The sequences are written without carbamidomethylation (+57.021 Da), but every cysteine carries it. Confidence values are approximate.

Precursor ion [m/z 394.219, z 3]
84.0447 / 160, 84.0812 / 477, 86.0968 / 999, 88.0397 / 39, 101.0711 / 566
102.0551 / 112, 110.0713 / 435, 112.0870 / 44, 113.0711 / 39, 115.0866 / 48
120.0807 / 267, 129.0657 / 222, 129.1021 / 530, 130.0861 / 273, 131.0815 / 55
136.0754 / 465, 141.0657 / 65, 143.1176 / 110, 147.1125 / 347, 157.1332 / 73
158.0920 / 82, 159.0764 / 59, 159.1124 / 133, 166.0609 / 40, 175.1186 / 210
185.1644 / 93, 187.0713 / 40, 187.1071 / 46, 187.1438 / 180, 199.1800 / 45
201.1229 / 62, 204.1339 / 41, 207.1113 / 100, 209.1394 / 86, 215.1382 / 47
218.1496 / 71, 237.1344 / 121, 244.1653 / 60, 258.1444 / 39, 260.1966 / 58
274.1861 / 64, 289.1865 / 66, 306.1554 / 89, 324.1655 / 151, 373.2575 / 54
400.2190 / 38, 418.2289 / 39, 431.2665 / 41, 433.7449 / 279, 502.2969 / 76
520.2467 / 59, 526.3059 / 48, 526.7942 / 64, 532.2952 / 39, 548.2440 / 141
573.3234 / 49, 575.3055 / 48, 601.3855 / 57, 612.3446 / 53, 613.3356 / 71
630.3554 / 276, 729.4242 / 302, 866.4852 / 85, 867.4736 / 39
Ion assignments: {"175.1186": "y1", "274.1861": "y2", "373.2575": "y3", "502.2969": "y4", "630.3554": "y5", "729.4242": "y6", "866.4852": "y7", "433.7449": "y7++", "526.7942": "y9++", "129.0657": "b2", "158.0920": "y1-NH3", "612.3446": "y5-H2O", "613.3356": "y5-NH3", "101.0711": "a2", "258.1444": "internal ASV", "306.1554": "internal SVH-H2O", "324.1655": "internal SVH", "84.0447": "imm. E-H2O", "102.0551": "imm. E", "110.0713": "imm. H", "112.0870": "imm. R-NH3"}
ID: GASVHVQEVVR
Confidence: 99%
Mods: none
Chemical formula: C50H85N17O16
Calculated mass: 1179.6360 Da
Explained intensity: 37%
Backbone bonds with an ion: 8 of 10
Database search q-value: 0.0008

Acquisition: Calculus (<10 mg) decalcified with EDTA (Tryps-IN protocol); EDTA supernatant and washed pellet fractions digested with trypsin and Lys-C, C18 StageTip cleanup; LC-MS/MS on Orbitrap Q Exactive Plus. The sample: organism: Homo sapiens; material: dental calculus (archaeological). Cleavage enzyme: trypsin. MS2 spectra: HCD, acquired on Q Exactive Plus.